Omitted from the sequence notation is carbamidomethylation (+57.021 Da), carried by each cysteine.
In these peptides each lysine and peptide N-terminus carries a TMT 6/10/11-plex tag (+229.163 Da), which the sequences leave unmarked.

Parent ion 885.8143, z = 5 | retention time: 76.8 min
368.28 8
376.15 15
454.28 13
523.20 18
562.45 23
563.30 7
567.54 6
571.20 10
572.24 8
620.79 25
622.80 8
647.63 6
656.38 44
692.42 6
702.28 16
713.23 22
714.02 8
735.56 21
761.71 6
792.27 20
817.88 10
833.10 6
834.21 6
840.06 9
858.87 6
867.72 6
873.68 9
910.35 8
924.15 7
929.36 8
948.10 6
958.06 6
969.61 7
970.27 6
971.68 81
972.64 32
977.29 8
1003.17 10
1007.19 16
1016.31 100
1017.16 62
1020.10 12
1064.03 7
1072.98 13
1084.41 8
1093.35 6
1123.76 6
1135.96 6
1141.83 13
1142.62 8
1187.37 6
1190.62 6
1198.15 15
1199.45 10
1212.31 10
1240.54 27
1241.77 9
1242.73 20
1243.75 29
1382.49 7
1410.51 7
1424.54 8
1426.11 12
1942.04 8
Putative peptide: CWTYETAVALDCEIPNELPYNDYFEYFGPDFK
Probability correct: 90%
Modified residues: only the fixed ones
Error: -0.6 ppm
Intensity explained: 49%
Cleavages seen: 12 of 31
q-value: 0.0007
Source protein: Histone deacetylase 2 (HDAC2, Q92769)
Residues: 312-343
Species: Homo sapiens
Precursor neutral mass: 4424.035 Da
Residues whose order the peaks leave open: C1-A7, D11-I14, N16-E17, P19-F27, P29-D30
Assigned peaks:
368.28 8 y(4)++
376.15 15 y(1)
454.28 13 unassigned
523.20 18 y(2)
562.45 23 unassigned
563.30 7 unassigned
567.54 6 unassigned
571.20 10 b(7)++
572.24 8 unassigned
620.79 25 b(8)++
622.80 8 unassigned
647.63 6 unassigned
656.38 44 b(9)++
692.42 6 unassigned
702.28 16 unassigned
713.23 22 unassigned
714.02 8 unassigned
735.56 21 y(4)
761.71 6 unassigned
792.27 20 y(5)
817.88 10 unassigned
833.10 6 unassigned
834.21 6 unassigned
840.06 9 unassigned
858.87 6 unassigned
867.72 6 unassigned
873.68 9 unassigned
910.35 8 unassigned
924.15 7 unassigned
929.36 8 unassigned
948.10 6 unassigned
958.06 6 unassigned
969.61 7 unassigned
970.27 6 unassigned
971.68 81 b(14)++
972.64 32 unassigned
977.29 8 unassigned
1003.17 10 unassigned
1007.19 16 unassigned
1016.31 100 y(14)++
1017.16 62 unassigned
1020.10 12 b(15)++
1064.03 7 unassigned
1072.98 13 y(15)++
1084.41 8 y(7)-H2O
1093.35 6 unassigned
1123.76 6 unassigned
1135.96 6 unassigned
1141.83 13 b(17)++
1142.62 8 unassigned
1187.37 6 unassigned
1190.62 6 unassigned
1198.15 15 b(18)++
1199.45 10 unassigned
1212.31 10 unassigned
1240.54 27 b(8)
1241.77 9 unassigned
1242.73 20 y(18)++
1243.75 29 unassigned
1382.49 7 unassigned
1410.51 7 unassigned
1424.54 8 b(10)
1426.11 12 unassigned
1942.04 8 b(14)

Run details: Taxonomy: Homo sapiens. The sample: material: cell line lysate. Enzymatic digestion was performed using trypsin. Acquired on Orbitrap Fusion with CID. Fragment masses are of low resolution, good to about 0.5 m/z.